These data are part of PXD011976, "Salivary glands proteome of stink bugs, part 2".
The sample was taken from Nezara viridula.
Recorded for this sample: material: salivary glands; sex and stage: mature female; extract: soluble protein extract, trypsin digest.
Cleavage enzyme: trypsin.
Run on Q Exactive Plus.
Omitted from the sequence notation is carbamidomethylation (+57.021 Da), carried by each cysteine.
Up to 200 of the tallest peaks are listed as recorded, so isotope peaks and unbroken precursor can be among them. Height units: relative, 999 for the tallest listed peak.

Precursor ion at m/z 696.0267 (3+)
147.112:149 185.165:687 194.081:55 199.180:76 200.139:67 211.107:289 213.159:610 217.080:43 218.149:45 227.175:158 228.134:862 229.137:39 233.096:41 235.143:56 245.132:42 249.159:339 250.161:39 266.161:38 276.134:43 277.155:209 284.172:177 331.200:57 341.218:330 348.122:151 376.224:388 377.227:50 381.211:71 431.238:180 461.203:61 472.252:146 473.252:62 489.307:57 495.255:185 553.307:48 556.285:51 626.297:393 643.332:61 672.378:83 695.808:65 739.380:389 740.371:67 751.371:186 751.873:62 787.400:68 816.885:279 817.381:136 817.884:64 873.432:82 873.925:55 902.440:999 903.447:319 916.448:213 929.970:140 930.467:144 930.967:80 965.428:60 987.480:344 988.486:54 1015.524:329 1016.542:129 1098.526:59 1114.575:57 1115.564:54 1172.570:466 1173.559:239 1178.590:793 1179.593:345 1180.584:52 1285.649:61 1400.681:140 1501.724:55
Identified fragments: 147.112 (y1+) | 200.139 (a2+) | 211.107 (b2-NH3+) | 228.134 (b2+) | 229.137 (b2+ 13C) | 266.161 (y2-H2O+) | 284.172 (y2+) | 341.218 (b3+) | 348.122 (internal MTD) | 431.238 (y3+) | 461.203 (internal IMTD) | 643.332 (y11++) | 672.378 (y5+) | 751.371 (y13++) | 751.873 (y13++ 13C) | 787.400 (y6+) | 816.885 (y14++) | 817.381 (y14++ 13C) | 817.884 (y14++ 13C2) | 873.432 (y15++) | 916.448 (y7+) | 929.970 (y16++) | 930.467 (y16++ 13C) | 930.967 (y16++ 13C2) | 987.480 (y8+) | 988.486 (y8+ 13C) | 1098.526 (y9-NH3+) | 1115.564 (y9+) | 1172.570 (y10+) | 1285.649 (y11+) | 1400.681 (y12+) | 1501.724 (y13+)
Best match: VQLIMTDLGQAEDQIFHK - very high
Molecular formula: C92H148N24O29S
Calculated mass: 2085.0565 Da
Precursor error: +0.9 ppm
Matched intensity: 40%
Bonds covered: 15 of 17
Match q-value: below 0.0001
Species: Nezara viridula
Neutral mass: 2085.058 Da